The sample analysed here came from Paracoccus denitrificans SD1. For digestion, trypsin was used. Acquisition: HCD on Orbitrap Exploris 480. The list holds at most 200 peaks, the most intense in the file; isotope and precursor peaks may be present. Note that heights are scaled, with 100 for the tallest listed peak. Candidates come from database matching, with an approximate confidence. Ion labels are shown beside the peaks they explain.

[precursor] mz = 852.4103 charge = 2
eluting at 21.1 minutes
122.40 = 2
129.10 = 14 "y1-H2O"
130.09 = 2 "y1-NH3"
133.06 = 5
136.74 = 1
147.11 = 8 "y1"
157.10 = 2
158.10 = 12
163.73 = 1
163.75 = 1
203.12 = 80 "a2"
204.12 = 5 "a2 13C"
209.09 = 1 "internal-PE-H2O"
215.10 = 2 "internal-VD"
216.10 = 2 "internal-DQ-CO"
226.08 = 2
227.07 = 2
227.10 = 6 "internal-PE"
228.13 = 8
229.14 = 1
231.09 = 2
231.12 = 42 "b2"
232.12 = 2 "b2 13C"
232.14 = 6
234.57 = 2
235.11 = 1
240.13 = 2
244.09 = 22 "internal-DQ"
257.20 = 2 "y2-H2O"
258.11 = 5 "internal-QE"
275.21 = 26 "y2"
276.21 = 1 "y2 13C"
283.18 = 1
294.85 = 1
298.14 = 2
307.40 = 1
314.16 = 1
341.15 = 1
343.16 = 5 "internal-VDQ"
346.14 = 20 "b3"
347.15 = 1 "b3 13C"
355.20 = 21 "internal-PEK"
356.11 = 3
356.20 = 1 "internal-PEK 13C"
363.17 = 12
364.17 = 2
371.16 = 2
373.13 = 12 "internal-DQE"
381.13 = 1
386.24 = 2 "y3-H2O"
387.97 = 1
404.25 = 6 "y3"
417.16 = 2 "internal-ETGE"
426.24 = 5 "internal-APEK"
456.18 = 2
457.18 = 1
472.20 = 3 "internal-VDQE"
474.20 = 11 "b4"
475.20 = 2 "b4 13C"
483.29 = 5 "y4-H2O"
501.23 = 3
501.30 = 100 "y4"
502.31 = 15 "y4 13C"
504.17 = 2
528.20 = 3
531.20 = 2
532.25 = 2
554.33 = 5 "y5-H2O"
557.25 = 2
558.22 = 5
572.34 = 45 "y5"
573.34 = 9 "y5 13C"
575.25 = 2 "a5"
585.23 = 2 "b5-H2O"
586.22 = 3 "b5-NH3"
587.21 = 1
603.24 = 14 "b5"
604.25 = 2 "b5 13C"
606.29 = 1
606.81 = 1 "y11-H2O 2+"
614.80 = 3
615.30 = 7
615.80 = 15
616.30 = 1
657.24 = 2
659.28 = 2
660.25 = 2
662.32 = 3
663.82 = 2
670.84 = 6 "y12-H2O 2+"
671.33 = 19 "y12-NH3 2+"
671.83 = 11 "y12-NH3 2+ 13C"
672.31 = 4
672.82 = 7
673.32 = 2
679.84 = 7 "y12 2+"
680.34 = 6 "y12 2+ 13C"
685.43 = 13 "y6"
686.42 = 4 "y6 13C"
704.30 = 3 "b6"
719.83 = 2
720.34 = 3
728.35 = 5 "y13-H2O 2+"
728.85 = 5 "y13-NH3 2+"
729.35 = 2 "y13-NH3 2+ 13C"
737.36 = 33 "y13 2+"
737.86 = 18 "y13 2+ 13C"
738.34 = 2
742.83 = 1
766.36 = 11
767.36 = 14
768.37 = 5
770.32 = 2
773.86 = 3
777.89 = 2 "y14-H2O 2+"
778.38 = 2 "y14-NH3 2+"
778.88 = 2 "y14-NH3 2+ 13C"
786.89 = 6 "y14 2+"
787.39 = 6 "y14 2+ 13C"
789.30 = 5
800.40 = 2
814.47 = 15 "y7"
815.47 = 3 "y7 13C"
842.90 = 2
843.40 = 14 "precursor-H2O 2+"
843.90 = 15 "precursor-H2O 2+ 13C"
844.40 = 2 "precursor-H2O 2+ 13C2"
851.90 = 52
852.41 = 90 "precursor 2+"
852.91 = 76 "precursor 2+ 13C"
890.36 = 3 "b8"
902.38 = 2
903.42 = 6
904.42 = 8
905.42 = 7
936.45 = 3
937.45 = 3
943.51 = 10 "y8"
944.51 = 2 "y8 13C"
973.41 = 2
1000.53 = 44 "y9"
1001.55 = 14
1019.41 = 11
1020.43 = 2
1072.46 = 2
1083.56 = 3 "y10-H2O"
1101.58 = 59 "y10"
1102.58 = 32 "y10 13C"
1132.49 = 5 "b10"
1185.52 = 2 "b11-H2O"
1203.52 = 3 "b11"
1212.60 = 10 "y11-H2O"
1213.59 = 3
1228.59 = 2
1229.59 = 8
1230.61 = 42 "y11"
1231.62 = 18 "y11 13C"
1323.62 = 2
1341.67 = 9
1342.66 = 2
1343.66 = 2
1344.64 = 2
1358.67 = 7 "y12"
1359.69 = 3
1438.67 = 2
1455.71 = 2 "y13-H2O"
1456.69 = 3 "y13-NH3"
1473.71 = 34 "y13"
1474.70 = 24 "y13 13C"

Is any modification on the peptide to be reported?
No reportable modification.

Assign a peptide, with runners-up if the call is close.
MVDQETGEEIAPEKK
Match confidence: secure
Probably co-isolated: GVAMNPIDHPHGGGEGR [z=2] - b2 157.10, b3 228.13, y2 232.14, y6 532.25, y8 766.36, y9 903.42, y12 1228.59